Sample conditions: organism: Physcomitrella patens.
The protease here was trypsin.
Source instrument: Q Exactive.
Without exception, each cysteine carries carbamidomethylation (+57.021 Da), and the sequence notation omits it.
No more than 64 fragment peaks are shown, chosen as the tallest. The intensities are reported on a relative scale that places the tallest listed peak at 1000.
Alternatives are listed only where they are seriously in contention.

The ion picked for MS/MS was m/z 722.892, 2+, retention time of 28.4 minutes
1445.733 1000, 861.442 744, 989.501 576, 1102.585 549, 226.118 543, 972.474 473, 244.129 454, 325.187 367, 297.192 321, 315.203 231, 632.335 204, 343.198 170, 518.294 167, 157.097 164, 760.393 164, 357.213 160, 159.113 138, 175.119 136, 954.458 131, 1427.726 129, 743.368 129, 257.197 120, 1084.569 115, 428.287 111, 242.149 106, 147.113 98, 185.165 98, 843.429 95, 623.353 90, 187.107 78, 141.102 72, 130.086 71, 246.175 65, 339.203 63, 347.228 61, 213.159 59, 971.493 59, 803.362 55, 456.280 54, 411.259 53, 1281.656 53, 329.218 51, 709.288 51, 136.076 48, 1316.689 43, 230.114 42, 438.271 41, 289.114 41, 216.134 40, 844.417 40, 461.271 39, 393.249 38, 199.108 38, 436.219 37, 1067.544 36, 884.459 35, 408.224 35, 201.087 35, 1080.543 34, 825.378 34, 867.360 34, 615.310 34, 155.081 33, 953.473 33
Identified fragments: 147.113 [y1], 347.228 [y3], 461.271 [y4], 518.294 [y5], 632.335 [y6], 760.393 [y7], 861.442 [y8], 989.501 [y9], 1102.585 [y10], 157.097 [b2], 244.129 [b3], 343.198 [b4], 456.280 [b5], 130.086 [y1-NH3], 329.218 [y3-H2O], 615.310 [y6-NH3], 743.368 [y7-NH3], 843.429 [y8-H2O], 844.417 [y8-NH3], 971.493 [y9-H2O], 972.474 [y9-NH3], 1084.569 [y10-H2O], 226.118 [b3-H2O], 325.187 [b4-H2O], 438.271 [b5-H2O], 1080.543 [b11-H2O], 216.134 [a3], 315.203 [a4], 428.287 [a5], 159.113 [internal SV-CO], 185.165 [internal VI-CO], 187.107 [internal SV], 213.159 [internal VI], 230.114 [internal QT], 242.149 [internal IQ], 357.213 [internal GSVI]
Assignment: VGSVIQTQNGNTVK 99%
PTMs: none
Monoisotopic mass: 1443.7682 Da
Explained intensity: 70%
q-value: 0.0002
Measured neutral mass: 1443.769 Da
Order taken from the database: V1-G2, T12-V13